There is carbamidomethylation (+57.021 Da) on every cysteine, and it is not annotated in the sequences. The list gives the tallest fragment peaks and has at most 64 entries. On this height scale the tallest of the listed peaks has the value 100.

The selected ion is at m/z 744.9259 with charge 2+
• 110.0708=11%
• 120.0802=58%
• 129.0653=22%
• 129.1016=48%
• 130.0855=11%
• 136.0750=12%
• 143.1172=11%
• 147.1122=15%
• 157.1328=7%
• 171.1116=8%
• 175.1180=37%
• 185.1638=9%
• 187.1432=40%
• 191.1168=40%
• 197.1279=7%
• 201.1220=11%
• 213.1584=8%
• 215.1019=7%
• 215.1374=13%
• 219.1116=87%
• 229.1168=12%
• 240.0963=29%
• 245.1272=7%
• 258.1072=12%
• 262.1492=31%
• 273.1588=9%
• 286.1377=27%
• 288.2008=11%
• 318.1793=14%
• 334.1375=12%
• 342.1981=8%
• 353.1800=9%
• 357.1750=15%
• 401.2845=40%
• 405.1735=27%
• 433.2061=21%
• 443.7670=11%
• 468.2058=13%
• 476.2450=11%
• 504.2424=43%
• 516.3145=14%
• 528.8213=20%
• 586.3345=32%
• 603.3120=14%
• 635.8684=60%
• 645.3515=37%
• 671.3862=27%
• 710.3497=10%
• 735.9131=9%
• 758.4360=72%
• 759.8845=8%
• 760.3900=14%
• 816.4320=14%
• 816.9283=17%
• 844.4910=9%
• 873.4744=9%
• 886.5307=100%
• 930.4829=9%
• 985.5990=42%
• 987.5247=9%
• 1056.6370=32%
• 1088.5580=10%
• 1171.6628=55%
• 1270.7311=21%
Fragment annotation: y1 +R 175.1180 | y2 +I 288.2008 | y3 +I 401.2845 | y4 +D 516.3145 | y5 +E 645.3515 | y6 +L 758.4360 | y7 +K 886.5307 | y7(2+) 443.7670 | y8 +V 985.5990 | y9 +A 1056.6370 | y9(2+) 528.8213 | y10 +D 1171.6628 | y10(2+) 586.3345 | y11 +V 1270.7311 | y11(2+) 635.8684 | y12(2+) +A 671.3862 | b2 +FA 219.1116 | b3 +V 318.1793 | b4 +D 433.2061 | b5 +A 504.2424 | b6 +V 603.3120 | b8 +KL 844.4910 | b10 +ED 1088.5580 | a2 191.1168 | a5 476.2450 | precursor-18(2+) 735.9131 | int AV-28 143.1172 | int AV 171.1116 | int DI-28 201.1220 | int VD 215.1019 | int DI 229.1168 | int AVD 286.1377 | int DII 342.1981 | int AVDA 357.1750 | imm. F 120.0802
Top candidate: FAVDAVKLEDIIR
Assignment confidence: very high
PTMs: none | Monoisotopic mass: 1487.8348 Da | Matched intensity: 70% | Cleavages seen: 12 of 12 | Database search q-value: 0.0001 | Source protein: Transaldolase (TRIADDRAFT_38460, B3SBL6) | Location: 305-317 | Precursor neutral mass: 1487.837 Da | Residues the ladder does not order: none

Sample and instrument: Organism(s): Trichoplax sp. H2. Conditions of this sample: material: whole animals. The protein sample was treated with trypsin for digestion. Mass spectrometer: Q Exactive. Fragmentation method: HCD.